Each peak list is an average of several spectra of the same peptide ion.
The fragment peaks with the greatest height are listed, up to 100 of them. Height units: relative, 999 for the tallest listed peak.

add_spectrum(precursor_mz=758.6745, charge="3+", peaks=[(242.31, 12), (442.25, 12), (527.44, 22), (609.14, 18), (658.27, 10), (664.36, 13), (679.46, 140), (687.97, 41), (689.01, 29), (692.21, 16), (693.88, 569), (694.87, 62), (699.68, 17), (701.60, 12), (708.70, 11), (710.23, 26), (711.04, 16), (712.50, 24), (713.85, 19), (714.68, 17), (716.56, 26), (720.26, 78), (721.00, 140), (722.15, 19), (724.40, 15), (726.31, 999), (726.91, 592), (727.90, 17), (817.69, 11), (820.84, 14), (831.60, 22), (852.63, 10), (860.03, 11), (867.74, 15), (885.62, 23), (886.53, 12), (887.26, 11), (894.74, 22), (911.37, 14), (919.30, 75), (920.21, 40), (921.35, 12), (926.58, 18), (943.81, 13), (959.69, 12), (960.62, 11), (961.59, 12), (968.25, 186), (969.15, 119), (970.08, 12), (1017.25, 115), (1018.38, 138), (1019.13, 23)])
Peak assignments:
  1017.25 y16(2+)
  721.00 y17(3+)
  831.60 b7
  710.23 b17(3+)
  716.56 y6-H3PO4
  527.44 y9-H3PO4(2+)
  968.25 y16-H3PO4(2+)
  726.31 parent-H3PO4(3+)
Proposed peptide: IKFEEALEYGIS[Phospho]QESS[Phospho]RK, probability 0.35; or IKFEEALEYGIS[Phospho]QES[Phospho]SRK, probability 0.30; or IKFEEALEYGISQES[Phospho]S[Phospho]RK, probability 0.15
Localization is not certain.

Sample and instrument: The sample analysed here came from Plasmodium falciparum. Fragmentation | CID. Low-resolution MS/MS; allow 0.5 m/z on fragment masses.